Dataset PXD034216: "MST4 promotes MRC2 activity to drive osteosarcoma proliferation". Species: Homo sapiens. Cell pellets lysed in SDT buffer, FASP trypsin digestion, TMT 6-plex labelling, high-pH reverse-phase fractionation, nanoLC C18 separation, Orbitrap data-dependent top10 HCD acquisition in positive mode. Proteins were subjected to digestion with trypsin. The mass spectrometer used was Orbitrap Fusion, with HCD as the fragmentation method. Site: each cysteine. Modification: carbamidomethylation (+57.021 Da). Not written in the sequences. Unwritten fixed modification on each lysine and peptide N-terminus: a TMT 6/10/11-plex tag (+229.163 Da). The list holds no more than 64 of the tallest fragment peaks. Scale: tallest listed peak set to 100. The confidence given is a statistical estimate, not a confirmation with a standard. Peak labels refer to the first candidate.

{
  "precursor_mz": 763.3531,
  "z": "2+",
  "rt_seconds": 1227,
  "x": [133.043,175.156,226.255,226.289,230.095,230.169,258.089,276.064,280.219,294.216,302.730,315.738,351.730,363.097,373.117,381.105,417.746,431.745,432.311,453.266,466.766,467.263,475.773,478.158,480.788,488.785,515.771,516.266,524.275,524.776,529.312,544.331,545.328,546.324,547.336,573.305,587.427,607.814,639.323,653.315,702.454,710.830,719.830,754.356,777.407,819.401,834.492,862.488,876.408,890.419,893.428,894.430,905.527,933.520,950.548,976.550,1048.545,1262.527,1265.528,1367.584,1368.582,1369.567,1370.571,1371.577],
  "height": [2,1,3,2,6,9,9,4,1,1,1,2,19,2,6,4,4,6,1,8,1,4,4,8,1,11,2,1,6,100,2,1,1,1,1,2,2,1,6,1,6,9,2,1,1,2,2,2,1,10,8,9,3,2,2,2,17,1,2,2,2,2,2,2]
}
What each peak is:
381.105	y3
478.158	y4
587.427	b1
702.454	b2
862.488	b3
933.520	b4
467.263	b4^2+
1048.545	b5
524.776	b5^2+
573.305	b6^2+
653.315	b7^2+
710.830	b8^2+
363.097	y3-H2O
515.771	b5-H2O^2+
516.266	b5-NH3^2+
834.492	a3
905.527	a4
230.095	int PC-CO
258.089	int PC
276.064	int DC
373.117	int DPC
133.043	immonium C(cam)
230.169	intact tag
Peptide call: KDCADPCDS
How sure: 99%
Modified residues: only the fixed ones
Formula: C55[13C]8H102N14[15N]2O23S2
Theoretical neutral mass: 1524.6954 Da
Matched intensity: 59%
Bond coverage: 8 of 8
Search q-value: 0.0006
Source protein: Solute carrier family 52, riboflavin transporter, member 2 (SLC52A2, Q9HAB3)
Position in protein: 437-445
Protein's organism: Homo sapiens
Precursor neutral mass: 1524.692 Da
Order not fixed by the main ion series: none